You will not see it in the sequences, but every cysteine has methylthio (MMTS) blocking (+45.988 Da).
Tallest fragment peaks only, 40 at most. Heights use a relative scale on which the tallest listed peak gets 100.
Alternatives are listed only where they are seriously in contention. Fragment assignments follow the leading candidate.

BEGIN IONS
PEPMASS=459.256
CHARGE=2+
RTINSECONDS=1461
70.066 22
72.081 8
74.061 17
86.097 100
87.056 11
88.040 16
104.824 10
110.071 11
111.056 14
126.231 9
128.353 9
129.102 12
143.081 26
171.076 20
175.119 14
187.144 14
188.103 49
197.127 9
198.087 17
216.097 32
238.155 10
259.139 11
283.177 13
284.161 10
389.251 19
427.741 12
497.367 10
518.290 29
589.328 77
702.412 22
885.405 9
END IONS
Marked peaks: imm. L/I = 86.097, y5+ = 589.328, a2+ = 188.103, b2+ = 216.097, y4+ = 518.290, y6+ = 702.412, y3+ = 389.251, imm. T = 74.061, b2-H2O+ = 198.087, y1+ = 175.119, a1+ = 87.056, y2-NH3+ = 259.139
Rank 1: NTIAELTR
Confidence: high
Close rivals: n/a
Chemical formula: C38H68N12O14; Explained intensity: 62%; Bonds covered: 5 of 7; Observed mass: 916.497 Da; Order not shown by the fragments: N1-T2, L6-T7

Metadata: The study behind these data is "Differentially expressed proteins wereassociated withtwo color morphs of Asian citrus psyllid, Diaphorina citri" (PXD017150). The specimen is from Diaphorina citri. Digestion of the proteins employed trypsin. Acquired on Q Exactive.